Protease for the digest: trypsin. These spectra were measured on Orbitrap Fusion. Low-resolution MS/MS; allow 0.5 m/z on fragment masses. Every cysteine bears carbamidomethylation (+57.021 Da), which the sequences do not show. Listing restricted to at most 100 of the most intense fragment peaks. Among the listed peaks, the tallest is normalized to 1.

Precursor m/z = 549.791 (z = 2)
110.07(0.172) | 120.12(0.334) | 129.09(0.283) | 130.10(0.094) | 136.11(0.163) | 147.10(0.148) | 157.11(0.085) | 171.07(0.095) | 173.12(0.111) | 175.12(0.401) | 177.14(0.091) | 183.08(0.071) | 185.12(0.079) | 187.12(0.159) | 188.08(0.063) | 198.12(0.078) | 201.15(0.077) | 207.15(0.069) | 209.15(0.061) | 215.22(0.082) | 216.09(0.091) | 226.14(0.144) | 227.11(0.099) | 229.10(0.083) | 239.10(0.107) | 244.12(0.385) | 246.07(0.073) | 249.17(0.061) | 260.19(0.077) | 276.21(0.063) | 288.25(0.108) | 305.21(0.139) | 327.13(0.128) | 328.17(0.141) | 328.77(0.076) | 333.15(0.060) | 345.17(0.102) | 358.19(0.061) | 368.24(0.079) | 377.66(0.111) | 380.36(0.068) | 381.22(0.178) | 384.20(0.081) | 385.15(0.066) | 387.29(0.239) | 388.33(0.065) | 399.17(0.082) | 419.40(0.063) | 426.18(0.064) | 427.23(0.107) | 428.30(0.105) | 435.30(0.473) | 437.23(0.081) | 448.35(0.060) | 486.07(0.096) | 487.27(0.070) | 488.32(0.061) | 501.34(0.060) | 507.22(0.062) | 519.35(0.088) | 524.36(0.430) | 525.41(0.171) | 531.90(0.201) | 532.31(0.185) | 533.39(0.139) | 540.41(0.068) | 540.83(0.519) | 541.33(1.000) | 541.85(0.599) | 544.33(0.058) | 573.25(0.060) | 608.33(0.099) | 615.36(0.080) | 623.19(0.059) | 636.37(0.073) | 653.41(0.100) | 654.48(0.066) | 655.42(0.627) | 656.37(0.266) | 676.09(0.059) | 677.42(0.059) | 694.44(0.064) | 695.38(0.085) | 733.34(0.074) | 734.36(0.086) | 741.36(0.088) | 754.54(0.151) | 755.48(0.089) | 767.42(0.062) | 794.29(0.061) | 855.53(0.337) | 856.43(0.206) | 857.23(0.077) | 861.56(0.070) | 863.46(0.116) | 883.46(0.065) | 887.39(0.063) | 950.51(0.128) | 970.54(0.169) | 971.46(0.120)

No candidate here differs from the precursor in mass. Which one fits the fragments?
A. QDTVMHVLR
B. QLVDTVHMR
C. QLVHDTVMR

The answer is A, QDTVMHVLR. b and y ions matched in the spectrum: 14 for A, 6 for B and 5 for C.

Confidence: 99%
Fragment annotation:
Imm-H 110.07
y1-H2O 157.11
y1 175.12
a2 216.09
b2-H2O 226.14
b2 244.12
y2 288.25
b3-H2O 327.13
b3-NH3 328.17
b3 345.17
y3 387.29
y3+i 388.33
b4-H2O 426.18
b4-NH3 427.23
y4 524.36
y4+i 525.41
prec-H2O^2 540.83
y5 655.42
y5+i 656.37
b6-NH3 695.38
y6 754.54
y6+i 755.48
b7-NH3 794.29
y7 855.53
y7+i 856.43
y8 970.54
y8+i 971.46